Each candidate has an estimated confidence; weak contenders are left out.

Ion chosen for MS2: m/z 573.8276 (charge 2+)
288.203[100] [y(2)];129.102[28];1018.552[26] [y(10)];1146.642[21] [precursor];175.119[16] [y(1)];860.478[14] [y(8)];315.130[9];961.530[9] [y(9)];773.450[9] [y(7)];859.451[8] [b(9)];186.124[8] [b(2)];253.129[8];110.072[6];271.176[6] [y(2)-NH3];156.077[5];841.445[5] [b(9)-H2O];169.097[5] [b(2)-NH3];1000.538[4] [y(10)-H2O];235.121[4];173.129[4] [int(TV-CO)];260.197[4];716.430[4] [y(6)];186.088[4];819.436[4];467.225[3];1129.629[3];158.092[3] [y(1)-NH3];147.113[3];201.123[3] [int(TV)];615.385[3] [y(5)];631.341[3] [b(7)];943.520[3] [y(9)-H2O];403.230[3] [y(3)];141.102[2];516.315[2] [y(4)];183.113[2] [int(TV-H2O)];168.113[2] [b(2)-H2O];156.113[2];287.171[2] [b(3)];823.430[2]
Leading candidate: KGTSGTVIDLR
Confidence in the match: 0.99
PTMs: none
Molecular formula: C48H87N15O17
Theoretical neutral mass: 1145.6404 Da
Explained intensity: 75%
Bonds covered: 10 of 10
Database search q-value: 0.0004
Protein match: Piwi-like protein Siwi (LOC118265711, A0A2H1VJ96)
Species: Spodoptera frugiperda
Precursor neutral mass: 1145.641 Da

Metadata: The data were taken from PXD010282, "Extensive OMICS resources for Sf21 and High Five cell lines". The study covers Spodoptera frugiperda and Trichoplusia ni. Protease used: trypsin. The peak lists were processed by MaxQuant, which moves fragments of known charge to their 1+ m/z.